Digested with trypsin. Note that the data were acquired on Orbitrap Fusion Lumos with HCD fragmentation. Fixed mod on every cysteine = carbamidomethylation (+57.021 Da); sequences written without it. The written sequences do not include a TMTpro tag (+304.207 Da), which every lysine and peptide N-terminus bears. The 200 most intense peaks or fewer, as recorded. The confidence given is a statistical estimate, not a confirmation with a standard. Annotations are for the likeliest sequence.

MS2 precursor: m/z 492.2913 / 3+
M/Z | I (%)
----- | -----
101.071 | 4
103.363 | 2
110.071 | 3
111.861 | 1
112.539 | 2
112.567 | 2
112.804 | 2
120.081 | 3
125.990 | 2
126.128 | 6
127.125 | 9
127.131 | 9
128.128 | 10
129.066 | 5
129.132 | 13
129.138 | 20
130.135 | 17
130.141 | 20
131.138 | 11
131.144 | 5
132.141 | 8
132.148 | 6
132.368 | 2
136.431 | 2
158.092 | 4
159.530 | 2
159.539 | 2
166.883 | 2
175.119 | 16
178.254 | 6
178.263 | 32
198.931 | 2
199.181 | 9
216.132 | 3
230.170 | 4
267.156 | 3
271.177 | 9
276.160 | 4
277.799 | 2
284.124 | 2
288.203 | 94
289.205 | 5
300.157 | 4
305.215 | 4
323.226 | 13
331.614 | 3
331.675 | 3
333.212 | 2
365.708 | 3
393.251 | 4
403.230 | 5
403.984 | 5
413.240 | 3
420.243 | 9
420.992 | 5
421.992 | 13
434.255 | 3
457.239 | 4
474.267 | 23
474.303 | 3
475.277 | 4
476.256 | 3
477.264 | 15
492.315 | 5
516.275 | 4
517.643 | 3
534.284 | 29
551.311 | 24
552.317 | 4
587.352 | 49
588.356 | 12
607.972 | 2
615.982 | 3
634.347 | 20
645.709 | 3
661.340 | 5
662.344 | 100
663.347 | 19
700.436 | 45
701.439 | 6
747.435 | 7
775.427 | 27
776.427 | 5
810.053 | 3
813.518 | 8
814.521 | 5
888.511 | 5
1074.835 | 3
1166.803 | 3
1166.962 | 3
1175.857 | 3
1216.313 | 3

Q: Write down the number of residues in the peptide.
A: Peptide length = 11 residues.

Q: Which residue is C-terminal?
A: Arginine [R].

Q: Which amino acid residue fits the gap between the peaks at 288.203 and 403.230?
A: It works out to 115.027, which fits aspartate (D) (residue mass 115.027).

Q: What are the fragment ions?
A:
- 175.119: y1
- 288.203: y2
- 403.230: y3
- 474.267: y4
- 587.352: y5
- 700.436: y6
- 813.518: y7
- 420.243: b1
- 477.264: b2
- 534.284: b3
- 662.344: b4
- 775.427: b5
- 888.511: b6
- 158.092: y1-NH3
- 271.177: y2-NH3
- 457.239: y4-NH3
- 516.275: b3-H2O
- 634.347: a4
- 747.435: a5
- 300.157: internal IAD
- 413.240: internal LIAD
- 101.071: Imm-Q
- 305.215: cleaved tag
- 126.128: reporter
- 127.125: reporter
- 127.131: reporter
- 128.128: reporter
- 129.132: reporter
- 129.138: reporter
- 130.135: reporter
- 130.141: reporter
- 131.138: reporter
- 131.144: reporter
- 132.141: reporter
- 132.148: reporter
- 289.205: y2 isotope
- 588.356: y5 isotope
- 663.347: b4 isotope
- 701.439: y6 isotope
- 776.427: b5 isotope
- 814.521: y7 isotope

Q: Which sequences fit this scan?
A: N[Deamidated]GGQILIADLR, probability 0.99